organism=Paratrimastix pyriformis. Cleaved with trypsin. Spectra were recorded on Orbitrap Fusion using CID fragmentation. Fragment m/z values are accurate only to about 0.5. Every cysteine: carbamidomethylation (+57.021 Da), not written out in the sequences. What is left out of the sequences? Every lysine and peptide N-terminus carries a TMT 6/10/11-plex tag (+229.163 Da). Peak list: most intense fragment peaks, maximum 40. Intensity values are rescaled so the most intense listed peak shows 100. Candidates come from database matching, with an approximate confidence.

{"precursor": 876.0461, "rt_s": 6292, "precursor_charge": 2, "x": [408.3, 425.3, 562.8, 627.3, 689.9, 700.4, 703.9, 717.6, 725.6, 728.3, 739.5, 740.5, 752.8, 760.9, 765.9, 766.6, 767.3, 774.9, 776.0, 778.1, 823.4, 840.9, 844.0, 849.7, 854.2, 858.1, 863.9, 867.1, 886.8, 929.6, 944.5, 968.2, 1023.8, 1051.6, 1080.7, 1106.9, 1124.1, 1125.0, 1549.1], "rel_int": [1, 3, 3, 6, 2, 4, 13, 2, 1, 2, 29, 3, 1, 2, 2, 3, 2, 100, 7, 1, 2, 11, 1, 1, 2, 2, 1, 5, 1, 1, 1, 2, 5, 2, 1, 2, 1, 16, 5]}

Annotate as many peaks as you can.
b11 2+ 774.9
b10 2+ 739.5
b6 1125.0
b9 2+ 703.9
y7 627.3
b5 1023.8
b11 1549.1
parent-H2O 2+ 867.1
b2 700.4
b6 2+ 562.8

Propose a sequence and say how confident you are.
LKPLLTPGQAAPS
P(correct): 99%